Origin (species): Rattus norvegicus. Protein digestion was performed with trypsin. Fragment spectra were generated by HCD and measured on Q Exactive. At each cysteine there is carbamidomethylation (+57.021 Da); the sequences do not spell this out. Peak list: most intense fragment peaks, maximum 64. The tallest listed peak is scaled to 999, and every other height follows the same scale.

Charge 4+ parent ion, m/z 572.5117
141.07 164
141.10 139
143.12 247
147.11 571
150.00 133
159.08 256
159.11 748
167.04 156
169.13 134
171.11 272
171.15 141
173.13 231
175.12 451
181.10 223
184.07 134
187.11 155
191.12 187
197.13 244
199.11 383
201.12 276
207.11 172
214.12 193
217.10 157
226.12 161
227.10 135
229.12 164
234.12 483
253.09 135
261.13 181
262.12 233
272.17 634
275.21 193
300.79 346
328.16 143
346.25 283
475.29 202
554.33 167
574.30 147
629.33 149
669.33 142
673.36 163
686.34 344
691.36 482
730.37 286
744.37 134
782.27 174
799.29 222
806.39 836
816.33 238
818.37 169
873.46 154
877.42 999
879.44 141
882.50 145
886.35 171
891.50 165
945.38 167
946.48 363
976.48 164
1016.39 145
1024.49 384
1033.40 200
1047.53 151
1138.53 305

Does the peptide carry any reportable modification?
The answer is no.

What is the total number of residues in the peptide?
20 residues long.

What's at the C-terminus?
Lysine (K)

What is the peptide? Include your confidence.
NNYHSEAFSVNFADSEEAKK
Confidence: near certain

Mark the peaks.
y1	147.11
y2	275.21
y3	346.25
y4	475.29
y6-H2O	673.36
y6	691.36
b7-NH3	799.29
y7	806.39
b7	816.33
y8	877.42
b8-H2O	945.38
y9	1024.49
b9-NH3	1033.40
y10	1138.53

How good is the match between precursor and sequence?
Referenced to the computed m/z of 572.5120, the error is -0.5 ppm.

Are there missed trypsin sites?
Missed sites: 1, after K19.